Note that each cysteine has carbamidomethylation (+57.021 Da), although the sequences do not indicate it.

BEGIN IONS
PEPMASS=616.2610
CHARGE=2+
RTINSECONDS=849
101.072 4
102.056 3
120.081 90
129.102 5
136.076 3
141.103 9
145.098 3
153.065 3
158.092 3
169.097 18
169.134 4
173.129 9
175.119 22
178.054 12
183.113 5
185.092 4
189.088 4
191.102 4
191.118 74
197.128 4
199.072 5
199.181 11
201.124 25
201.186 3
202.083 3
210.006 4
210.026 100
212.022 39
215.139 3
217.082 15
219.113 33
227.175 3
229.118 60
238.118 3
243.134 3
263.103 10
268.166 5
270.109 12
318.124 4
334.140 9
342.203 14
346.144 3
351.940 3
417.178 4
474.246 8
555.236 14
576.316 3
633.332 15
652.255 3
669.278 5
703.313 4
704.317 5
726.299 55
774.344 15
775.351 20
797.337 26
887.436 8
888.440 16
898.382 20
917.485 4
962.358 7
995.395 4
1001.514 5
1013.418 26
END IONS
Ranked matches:
- AFDTAGNGYCR (prob. 99%)
Mods: only the fixed ones; Calculated monoisotopic mass: 1230.5088 Da; Neutral mass: 1230.507 Da
Assigned peaks: 120.081: immonium F, 136.076: immonium Y, 158.092: y1-NH3, 175.119: y1, 189.088: DT-CO internal, 191.118: a2, 199.072: DT-H2O internal, 217.082: DT internal, 219.113: b2, 263.103: FD internal, 318.124: y2-NH3, 334.140: b3, 417.178: b4-H2O, 555.236: y4, 652.255: y5-NH3, 669.278: y5, 726.299: y6, 797.337: y7, 898.382: y8, 995.395: y9-H2O, 1013.418: y9

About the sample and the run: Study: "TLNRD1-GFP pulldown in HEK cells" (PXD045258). This one is from Homo sapiens. Experimental condition: strain: HEK293T; material: cell lysate; genotype: transient expression of GFP; treatment: GFP bait (control); medium: DMEM with 10% fetal bovine serum; extract: GFP-Trap pulldown. Proteolysis was carried out with trypsin. Acquisition: HCD on Orbitrap Fusion Lumos.